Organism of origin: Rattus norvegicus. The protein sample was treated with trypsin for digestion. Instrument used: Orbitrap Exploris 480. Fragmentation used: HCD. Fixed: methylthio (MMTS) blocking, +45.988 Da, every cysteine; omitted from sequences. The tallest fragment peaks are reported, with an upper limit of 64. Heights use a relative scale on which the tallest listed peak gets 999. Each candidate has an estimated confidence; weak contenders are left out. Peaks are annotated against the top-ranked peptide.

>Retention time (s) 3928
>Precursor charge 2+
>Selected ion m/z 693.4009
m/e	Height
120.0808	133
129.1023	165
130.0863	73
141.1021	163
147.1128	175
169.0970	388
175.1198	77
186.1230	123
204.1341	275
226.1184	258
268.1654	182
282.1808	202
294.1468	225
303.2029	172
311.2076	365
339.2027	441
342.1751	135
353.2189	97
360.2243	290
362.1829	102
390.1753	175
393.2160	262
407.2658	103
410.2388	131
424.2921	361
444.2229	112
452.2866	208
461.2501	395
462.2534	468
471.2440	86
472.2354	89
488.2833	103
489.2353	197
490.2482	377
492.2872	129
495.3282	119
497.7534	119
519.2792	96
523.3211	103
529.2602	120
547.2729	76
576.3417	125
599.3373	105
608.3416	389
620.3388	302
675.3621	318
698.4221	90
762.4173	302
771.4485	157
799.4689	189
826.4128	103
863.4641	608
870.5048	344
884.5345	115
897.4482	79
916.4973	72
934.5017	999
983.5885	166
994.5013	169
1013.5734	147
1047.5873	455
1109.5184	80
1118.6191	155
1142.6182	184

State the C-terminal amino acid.
Lysine (K).

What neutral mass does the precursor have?
The neutral mass is 1384.787 Da, from (m/z − 1.00728) × 2.

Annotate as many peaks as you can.
147.11 = y1; 294.15 = y2; 393.22 = y3; 492.29 = y4; 762.42 = y7; 863.46 = y8; 934.50 = y9; 1047.59 = y10; 1118.62 = y11; 608.34 = y12++; 268.17 = b3; 339.20 = b4; 452.29 = b5; 523.32 = b6; 129.10 = y1-H2O; 130.09 = y1-NH3; 698.42 = y7-CH4SO; 799.47 = y8-CH4SO; 870.50 = y9-CH4SO; 916.50 = y9-H2O; 983.59 = y10-CH4SO; 576.34 = y12-CH4SO++; 599.34 = y12-H2O++; 311.21 = a4; 424.29 = a5; 495.33 = a6; 226.12 = int GPA; 282.18 = int PAL; 353.22 = int PALA

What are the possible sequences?
LGPALATGNVVVM(+15.99)K - 0.99

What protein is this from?
Aldehyde dehydrogenase, mitochondrial (Aldh2, P11884), residues 198 to 211.

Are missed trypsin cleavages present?
It has none.

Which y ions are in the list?
y1, y2, y3, y4, y7, y8, y9, y10, y11 and y12.

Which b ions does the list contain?
b3, b4, b5 and b6.